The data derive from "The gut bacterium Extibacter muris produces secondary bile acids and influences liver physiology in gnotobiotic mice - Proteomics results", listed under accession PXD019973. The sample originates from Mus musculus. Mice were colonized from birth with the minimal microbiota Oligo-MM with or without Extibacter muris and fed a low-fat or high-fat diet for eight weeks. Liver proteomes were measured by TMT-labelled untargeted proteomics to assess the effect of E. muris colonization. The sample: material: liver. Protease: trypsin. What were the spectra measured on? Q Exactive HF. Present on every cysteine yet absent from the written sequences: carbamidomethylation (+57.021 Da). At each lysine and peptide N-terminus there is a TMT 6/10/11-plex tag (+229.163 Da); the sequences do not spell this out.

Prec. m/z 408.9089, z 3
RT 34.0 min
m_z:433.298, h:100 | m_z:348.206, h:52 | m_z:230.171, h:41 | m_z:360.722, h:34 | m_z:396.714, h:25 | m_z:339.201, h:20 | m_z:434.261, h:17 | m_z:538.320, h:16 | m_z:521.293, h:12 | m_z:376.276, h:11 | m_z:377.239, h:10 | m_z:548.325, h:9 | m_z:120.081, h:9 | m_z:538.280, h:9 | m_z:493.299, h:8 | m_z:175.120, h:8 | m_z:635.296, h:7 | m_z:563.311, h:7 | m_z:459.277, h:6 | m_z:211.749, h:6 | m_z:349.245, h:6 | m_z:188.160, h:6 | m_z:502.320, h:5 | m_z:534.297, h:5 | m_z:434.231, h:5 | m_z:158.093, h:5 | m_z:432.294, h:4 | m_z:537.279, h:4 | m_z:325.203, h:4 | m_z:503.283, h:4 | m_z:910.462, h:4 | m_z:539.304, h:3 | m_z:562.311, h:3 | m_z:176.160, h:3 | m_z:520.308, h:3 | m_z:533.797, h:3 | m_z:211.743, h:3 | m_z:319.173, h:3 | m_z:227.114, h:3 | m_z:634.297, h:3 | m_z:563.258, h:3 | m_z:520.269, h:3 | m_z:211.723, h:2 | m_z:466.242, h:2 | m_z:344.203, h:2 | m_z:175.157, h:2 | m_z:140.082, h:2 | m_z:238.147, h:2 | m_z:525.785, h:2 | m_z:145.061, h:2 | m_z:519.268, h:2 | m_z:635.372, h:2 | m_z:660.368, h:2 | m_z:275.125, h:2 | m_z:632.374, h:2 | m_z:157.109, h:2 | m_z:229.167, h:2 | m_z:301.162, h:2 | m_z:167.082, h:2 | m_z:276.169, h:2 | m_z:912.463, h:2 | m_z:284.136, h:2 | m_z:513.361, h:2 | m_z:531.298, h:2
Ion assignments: 376.276 y_1 +K, 433.298 y_2 +G, 548.325 y_3 +N(deam), 377.239 b_1 +F, 434.261 b_2 +G, 521.293 b_3 +S, 339.201 b_4++ +R, 396.714 b_5++ +N(deam), 531.298 y_3-NH3, 344.203 y_4-NH3++, 503.283 b_3-H2O, 660.368 b_4-NH3, 349.245 a_1, 493.299 a_3, 145.061 int. GS, 301.162 int. GSR, 120.081 Imm-F, 230.171 cleaved tag
Likeliest peptide: FGSRN(deam)GK
Posterior probability: 99%
Other candidates: none
Modifications: deamidation on N5
Formula: C48[13C]8H91N13[15N]2O15
Theoretical neutral mass: 1223.7028 Da
Share of listed intensity explained: 53%
Cleavages seen: 6 of 6
Organism: Mus musculus
Stretches of unproven order: none